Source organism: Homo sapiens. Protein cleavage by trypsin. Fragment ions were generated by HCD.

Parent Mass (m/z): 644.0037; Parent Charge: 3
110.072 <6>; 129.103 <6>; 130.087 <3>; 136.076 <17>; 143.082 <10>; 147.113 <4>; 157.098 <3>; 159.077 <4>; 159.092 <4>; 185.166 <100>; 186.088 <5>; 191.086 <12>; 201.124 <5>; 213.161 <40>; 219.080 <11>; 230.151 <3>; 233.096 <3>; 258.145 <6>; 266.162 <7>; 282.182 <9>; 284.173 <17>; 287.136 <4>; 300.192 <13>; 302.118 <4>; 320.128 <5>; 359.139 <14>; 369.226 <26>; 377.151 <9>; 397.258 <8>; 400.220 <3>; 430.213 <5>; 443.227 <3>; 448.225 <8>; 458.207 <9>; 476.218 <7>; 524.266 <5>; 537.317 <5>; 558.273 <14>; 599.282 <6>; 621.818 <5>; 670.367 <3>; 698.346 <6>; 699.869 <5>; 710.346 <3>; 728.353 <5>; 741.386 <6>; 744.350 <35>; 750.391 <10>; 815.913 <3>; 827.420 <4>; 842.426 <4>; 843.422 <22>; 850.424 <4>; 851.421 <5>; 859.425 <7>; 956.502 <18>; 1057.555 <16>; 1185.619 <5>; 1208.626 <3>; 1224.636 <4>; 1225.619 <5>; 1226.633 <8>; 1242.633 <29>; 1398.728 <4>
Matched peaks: 110.072: H immonium, 129.103: y1-H2O, 130.087: y1-NH3, 147.113: y1, 157.098: int(GV), 159.077: int(TG), 159.092: W immonium, 185.166: a2, 191.086: int(SM-CO), 201.124: int(LS), 213.161: b2, 219.080: int(SM), 233.096: int(MT), 258.145: int(TGV), 266.162: y2-H2O, 282.182: b3-H2O, 284.173: y2, 300.192: b3, 302.118: int(SMT-H2O), 320.128: int(SMT), 377.151: int(SMTG), 397.258: y3, 621.818: y10++, 670.367: b7-H2O, 699.869: y12++, 741.386: y13-H2O++, 750.391: y13++, 815.913: y14++, 850.424: y15-H2O++, 859.425: y15++, 1185.619: y9, 1224.636: y10-H2O, 1225.619: y10-NH3, 1226.633: y10-NH3 iso1, 1242.633: y10, 1398.728: y12
Proposed peptide: VLSMTGVGQ(+0.98)TLVWC(+57.02)LHK [0.99]
PTMs: deamidation on Q9 and carbamidomethylation on C14 | Share of listed intensity explained: 59% | Stretches of unproven order: V1-L2, G6-V7, Q9-C14